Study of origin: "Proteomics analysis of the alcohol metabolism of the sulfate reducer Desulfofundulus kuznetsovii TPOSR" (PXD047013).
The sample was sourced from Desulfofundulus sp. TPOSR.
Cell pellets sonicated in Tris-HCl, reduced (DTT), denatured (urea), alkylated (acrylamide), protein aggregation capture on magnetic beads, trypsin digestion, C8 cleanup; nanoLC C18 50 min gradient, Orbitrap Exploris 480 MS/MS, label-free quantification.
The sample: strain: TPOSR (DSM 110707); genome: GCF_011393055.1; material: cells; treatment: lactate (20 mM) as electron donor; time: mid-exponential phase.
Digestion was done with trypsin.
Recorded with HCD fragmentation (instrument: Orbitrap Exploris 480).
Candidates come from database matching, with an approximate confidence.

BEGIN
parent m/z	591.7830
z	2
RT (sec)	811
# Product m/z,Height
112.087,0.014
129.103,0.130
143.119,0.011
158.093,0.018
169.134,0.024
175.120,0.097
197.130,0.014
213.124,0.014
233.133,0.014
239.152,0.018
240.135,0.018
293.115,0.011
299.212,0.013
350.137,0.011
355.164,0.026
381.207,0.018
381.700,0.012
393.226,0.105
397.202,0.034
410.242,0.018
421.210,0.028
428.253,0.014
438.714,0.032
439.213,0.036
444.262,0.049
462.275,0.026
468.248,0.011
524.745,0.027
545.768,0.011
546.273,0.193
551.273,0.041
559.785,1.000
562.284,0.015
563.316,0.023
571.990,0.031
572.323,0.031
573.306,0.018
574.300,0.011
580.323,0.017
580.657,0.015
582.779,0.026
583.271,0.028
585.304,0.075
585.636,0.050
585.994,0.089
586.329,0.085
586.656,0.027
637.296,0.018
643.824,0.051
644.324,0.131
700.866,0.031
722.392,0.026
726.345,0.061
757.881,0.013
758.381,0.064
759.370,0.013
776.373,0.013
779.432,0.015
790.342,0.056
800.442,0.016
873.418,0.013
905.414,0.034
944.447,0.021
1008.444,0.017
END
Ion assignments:
- immonium R-17, 112.087
- y1-17, 158.093
- y1, 175.120
- b2-64, 197.130
- a2, 233.133
- y3, 393.226
- y6(2+), 397.202
- b4, 546.273
- precursor-64(2+), 559.785
- precursor-18(2+), 582.779
- precursor-17(2+), 583.271
- y5, 637.296
- b6-64, 726.345
- y6-17, 776.373
- b6, 790.342
- b7-64, 873.418
- y7-17, 905.414
- b8-64, 944.447
- b8, 1008.444
Call: M[Oxidation]LEREDFAR, probability 99%
Monoisotopic mass: 1181.5499 Da
Mass error: +1.3 ppm
Share of listed intensity explained: 55%
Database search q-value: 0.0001
Observed mass: 1181.551 Da
Residues whose order the peaks leave open: M1-E3, E5-D6, F7-A8